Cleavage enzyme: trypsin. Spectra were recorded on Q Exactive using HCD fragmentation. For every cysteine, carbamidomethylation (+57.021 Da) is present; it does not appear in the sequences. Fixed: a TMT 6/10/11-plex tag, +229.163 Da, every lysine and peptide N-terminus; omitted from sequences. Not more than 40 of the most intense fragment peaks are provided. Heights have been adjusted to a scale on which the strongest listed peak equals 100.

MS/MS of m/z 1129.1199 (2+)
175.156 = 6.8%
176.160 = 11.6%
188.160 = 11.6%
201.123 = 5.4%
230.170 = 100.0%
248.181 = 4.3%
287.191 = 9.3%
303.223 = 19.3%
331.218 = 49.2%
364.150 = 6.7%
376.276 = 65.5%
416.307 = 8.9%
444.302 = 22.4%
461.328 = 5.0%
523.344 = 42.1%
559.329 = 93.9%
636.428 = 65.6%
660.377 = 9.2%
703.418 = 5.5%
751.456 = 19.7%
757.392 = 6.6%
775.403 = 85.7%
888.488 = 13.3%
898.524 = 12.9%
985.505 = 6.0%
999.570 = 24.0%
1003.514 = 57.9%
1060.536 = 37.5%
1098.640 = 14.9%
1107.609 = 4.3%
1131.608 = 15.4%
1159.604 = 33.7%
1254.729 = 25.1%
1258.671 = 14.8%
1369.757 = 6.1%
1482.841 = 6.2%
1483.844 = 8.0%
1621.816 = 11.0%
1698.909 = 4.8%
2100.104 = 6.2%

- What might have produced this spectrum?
  TLDTDLDGVVTFDLFK, 99%

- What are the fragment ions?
  int(VT) (201.123) | cleaved tag (230.170) | a1 (303.223) | b1 (331.218) | int(TFD) (364.150) | y1 (376.276) | a2 (416.307) | b2 (444.302) | y2 (523.344) | b3 (559.329) | y3 (636.428) | b4 (660.377) | y4 (751.456) | b5-H2O (757.392) | b5 (775.403) | b6 (888.488) | y5 (898.524) | b7-H2O (985.505) | y6 (999.570) | b7 (1003.514) | b8 (1060.536) | y7 (1098.640) | a9 (1131.608) | b9 (1159.604) | y9 (1254.729) | b10 (1258.671) | y10 (1369.757) | y11 (1482.841) | y11 M+1 (1483.844) | b13 (1621.816) | y13 (1698.909)